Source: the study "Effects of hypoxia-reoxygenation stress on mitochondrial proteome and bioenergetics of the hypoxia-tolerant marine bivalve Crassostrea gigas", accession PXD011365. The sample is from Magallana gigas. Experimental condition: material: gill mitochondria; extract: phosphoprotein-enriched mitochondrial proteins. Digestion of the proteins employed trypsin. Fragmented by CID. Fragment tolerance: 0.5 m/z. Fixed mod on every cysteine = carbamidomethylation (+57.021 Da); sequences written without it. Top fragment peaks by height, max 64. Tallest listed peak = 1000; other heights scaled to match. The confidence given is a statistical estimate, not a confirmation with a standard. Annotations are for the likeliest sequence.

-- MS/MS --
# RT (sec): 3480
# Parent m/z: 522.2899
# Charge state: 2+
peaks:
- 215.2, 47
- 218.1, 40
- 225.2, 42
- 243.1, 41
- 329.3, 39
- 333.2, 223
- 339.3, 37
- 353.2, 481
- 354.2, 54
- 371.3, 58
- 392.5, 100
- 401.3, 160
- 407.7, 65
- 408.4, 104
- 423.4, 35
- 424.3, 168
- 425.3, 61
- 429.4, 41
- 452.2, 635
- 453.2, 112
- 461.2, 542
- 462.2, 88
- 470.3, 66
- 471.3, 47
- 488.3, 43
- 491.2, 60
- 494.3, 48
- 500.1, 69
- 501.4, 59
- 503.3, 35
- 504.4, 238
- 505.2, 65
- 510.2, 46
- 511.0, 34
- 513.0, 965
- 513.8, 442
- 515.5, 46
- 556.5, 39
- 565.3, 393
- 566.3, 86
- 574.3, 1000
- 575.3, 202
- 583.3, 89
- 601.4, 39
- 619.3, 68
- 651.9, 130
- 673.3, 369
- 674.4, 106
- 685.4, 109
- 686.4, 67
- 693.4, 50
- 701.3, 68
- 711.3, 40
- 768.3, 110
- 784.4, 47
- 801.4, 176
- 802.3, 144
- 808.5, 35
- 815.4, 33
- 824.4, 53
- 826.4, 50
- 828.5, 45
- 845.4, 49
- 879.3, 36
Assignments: 218.1 is y2+, 333.2 is y3+, 461.2 is y4+, 574.3 is y5+, 673.3 is y6+, 801.4 is y7+, 401.3 is y7++, 243.1 is b2+, 371.3 is b3+, 470.3 is b4+, 583.3 is b5+, 711.3 is b6+, 826.4 is b7+, 784.4 is y7-NH3+, 353.2 is b3-H2O+, 452.2 is b4-H2O+, 565.3 is b5-H2O+, 693.4 is b6-H2O+, 808.5 is b7-H2O+, 215.2 is a2+, 513.0 is p-H2O++, 462.2 is y4+ M+1, 575.3 is y5+ M+1, 674.4 is y6+ M+1
Proposed peptides: {"ELQVLQDAK": "99%"}
Observed mass: 1042.565 Da